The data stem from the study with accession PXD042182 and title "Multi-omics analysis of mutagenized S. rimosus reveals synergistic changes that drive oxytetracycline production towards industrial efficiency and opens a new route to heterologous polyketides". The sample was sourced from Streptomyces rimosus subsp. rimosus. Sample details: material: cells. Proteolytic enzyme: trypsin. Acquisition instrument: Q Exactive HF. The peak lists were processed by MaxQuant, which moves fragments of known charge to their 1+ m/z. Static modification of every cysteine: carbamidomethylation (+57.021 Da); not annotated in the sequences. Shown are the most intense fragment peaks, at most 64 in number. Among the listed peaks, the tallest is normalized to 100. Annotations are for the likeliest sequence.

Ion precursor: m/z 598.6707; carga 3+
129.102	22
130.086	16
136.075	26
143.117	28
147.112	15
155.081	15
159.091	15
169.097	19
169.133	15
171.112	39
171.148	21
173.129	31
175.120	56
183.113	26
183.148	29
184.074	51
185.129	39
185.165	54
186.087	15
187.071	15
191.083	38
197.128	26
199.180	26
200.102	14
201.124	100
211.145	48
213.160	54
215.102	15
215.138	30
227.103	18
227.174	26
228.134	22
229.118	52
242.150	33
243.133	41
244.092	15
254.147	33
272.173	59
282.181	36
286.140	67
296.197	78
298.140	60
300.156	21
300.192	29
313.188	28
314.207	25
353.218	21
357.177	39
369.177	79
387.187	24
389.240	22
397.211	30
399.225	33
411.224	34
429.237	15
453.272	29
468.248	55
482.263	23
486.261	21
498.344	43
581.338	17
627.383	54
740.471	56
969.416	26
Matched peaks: 175.12 = y1; 272.17 = y2; 357.18 = b4; 498.34 = y4; 627.38 = y5; 740.47 = y6
Proposed sequence: TTGPEALLDGVLELIPR
Confidence: 0.90
Not ruled out: none
Modified residues: none
Molecular formula: C80H136N20O26
Calculated mass: 1792.9935 Da
Mass error: -1.8 ppm
Explained intensity: 14%
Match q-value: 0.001
Observed mass: 1792.990 Da
Residues the ladder does not order: T1-P4, E5-V11